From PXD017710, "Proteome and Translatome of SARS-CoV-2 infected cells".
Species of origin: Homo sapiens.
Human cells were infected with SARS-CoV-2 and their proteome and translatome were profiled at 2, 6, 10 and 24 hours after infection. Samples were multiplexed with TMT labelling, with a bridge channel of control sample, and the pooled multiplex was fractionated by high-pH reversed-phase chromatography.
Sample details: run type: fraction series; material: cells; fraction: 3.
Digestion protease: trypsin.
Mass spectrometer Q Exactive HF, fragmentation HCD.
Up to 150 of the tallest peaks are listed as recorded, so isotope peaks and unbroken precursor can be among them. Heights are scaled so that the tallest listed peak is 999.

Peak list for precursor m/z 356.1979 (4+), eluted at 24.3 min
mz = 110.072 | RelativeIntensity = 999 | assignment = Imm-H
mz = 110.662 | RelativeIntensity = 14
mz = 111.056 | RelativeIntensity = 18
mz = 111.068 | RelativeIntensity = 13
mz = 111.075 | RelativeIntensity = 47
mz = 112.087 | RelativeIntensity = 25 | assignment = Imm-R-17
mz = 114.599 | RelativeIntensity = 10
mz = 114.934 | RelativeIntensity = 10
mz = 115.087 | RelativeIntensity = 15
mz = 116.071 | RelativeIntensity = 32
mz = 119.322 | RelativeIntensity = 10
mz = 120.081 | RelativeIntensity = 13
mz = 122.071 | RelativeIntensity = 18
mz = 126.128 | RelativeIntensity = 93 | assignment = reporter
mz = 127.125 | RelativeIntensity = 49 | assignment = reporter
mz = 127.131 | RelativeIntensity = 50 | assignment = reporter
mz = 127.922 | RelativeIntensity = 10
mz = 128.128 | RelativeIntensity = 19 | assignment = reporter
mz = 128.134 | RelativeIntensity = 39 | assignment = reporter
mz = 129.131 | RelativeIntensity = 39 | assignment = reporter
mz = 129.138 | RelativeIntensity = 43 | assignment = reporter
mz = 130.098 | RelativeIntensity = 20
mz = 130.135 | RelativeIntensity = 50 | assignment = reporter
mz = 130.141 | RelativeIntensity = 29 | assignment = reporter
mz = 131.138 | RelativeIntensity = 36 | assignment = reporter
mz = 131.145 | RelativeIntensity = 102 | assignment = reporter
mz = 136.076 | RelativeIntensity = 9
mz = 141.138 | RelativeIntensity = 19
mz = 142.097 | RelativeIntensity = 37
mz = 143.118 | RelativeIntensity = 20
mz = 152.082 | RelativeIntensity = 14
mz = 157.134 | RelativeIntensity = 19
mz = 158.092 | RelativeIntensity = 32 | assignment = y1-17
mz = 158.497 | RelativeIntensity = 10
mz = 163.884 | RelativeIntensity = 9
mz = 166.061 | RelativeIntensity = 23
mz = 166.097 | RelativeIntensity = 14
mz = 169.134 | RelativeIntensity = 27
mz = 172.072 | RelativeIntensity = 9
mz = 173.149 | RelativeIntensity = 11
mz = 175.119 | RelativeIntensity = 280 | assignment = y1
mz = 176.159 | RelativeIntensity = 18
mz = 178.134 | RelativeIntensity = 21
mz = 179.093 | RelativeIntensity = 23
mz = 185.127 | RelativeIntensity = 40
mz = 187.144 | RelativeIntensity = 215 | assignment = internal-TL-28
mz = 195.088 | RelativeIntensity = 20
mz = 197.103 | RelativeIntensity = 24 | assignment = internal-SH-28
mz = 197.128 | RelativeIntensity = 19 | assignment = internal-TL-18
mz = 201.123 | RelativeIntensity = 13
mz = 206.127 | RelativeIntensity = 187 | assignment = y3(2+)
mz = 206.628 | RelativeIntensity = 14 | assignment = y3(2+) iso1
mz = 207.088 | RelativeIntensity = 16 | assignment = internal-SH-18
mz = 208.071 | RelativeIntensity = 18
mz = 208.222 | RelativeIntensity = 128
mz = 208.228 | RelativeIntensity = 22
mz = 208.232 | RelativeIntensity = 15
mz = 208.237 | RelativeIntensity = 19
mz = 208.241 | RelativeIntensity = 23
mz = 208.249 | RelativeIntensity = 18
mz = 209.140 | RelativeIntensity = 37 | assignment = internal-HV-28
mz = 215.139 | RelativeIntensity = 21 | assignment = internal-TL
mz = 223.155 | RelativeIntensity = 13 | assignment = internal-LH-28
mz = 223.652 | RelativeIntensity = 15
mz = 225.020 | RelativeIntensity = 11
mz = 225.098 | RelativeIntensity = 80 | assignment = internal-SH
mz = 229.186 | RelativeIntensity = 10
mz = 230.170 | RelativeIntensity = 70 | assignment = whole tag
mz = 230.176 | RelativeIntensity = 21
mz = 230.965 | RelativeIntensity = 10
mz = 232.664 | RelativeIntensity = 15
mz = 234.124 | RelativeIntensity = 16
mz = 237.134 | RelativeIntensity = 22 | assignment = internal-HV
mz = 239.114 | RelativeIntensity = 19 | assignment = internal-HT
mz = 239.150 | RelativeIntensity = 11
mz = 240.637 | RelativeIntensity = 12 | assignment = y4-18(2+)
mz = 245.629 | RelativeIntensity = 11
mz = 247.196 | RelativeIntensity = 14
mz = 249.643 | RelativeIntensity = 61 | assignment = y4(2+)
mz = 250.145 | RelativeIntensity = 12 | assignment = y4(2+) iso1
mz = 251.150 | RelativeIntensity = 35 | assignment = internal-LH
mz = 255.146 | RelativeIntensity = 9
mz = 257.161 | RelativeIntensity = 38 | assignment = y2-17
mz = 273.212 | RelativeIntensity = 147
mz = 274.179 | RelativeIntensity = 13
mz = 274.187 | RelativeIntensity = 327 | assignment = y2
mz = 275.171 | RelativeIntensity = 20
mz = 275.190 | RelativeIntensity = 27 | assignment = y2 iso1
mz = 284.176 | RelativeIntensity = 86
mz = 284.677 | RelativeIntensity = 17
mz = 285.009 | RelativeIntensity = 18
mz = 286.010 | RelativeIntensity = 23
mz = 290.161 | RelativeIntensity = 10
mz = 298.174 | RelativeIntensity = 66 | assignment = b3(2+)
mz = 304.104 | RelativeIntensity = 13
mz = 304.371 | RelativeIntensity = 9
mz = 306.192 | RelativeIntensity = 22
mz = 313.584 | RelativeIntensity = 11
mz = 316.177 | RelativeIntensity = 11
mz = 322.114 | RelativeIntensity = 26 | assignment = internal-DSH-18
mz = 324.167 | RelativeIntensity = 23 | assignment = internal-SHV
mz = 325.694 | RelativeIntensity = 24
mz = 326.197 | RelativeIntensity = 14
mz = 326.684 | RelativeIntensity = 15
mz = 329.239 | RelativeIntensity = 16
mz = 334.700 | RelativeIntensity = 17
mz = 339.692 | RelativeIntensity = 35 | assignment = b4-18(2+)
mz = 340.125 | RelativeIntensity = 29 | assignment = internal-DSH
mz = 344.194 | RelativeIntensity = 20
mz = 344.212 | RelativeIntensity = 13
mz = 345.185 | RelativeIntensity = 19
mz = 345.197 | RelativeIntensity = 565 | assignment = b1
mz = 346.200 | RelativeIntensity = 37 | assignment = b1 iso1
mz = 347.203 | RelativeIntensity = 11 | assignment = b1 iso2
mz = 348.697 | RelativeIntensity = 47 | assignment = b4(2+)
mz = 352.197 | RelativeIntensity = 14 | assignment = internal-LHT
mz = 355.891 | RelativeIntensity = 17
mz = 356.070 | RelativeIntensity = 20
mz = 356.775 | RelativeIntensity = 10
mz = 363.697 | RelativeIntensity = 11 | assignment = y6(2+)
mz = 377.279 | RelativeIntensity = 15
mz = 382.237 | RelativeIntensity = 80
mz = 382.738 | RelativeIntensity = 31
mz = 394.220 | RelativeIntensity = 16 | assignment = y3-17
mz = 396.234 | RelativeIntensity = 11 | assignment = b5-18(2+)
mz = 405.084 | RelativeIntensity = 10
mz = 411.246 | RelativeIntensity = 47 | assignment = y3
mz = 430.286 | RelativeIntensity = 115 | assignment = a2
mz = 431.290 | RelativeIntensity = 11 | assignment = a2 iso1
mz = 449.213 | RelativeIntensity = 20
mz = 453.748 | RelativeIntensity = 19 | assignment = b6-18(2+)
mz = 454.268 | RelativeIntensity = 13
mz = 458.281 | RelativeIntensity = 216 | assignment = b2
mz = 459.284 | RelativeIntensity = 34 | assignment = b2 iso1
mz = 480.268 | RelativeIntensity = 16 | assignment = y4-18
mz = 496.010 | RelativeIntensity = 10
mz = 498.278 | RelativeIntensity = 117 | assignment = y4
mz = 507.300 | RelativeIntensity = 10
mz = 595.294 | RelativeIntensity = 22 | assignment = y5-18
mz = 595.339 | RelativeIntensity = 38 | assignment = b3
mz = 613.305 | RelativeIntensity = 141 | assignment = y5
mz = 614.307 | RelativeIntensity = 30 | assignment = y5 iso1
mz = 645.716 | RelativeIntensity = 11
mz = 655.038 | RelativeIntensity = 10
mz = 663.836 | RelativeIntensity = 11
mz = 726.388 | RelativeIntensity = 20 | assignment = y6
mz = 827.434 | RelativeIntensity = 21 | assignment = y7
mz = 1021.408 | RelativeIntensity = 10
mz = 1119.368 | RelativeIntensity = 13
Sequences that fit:
1. (+229.16)-DLHTLDSHVR, probability 0.99
Modifications: a TMT 6/10/11-plex tag on the N-terminus
Formula: C58[13C]4H101N18[15N]O19
Precursor error: -0.1 ppm
Matched intensity: 73%
Protein match: E3 ubiquitin-protein ligase UBR4 (UBR4, Q5T4S7)
Species: Homo sapiens
Residues the ladder does not order: none